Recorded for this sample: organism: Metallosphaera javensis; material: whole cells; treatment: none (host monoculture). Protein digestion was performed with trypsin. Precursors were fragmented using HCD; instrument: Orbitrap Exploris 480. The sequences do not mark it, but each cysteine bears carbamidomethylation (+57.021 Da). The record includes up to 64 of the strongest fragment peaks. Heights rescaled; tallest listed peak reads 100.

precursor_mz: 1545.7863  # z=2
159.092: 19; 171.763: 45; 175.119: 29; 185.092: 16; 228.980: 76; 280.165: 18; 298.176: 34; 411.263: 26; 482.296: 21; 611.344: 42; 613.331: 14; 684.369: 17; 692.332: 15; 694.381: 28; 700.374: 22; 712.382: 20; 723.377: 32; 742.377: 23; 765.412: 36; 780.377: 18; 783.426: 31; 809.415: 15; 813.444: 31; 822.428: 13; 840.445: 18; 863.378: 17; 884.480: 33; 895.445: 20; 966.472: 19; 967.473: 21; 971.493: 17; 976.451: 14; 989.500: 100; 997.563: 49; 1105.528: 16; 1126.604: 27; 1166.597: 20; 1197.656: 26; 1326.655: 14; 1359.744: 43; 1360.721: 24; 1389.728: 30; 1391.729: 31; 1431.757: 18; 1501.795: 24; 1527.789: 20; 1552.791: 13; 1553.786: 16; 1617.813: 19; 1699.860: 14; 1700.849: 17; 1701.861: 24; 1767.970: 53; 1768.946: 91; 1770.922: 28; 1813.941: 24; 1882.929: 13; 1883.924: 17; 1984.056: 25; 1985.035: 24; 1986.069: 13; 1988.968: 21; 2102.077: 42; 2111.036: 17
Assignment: TVGGKEQLAIEAYADALEEIPSILAETAGM (90%)
Modified residues: none; Theoretical neutral mass: 3089.5478 Da; Error: +3.3 ppm; Intensity explained: 35%; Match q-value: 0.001; Neutral mass: 3089.558 Da; Specificity: one end was not made by the enzyme; Residues the ladder does not order: T1-Q7, D15-A16, L17-E19, P21-I23, L24-M30
Peak assignments:
692.332: y7
989.500: y10
700.374: b7
813.444: b8
884.480: b9
997.563: b10
1126.604: b11
1197.656: b12
1360.721: b13
1431.757: b14
1617.813: b16
809.415: b16(2+)
1988.968: b19
2102.077: b20
971.493: y10-18
280.165: internal IPS-18
298.176: internal IPS
411.263: internal IPSI
482.296: internal PSILA
611.344: internal PSILAE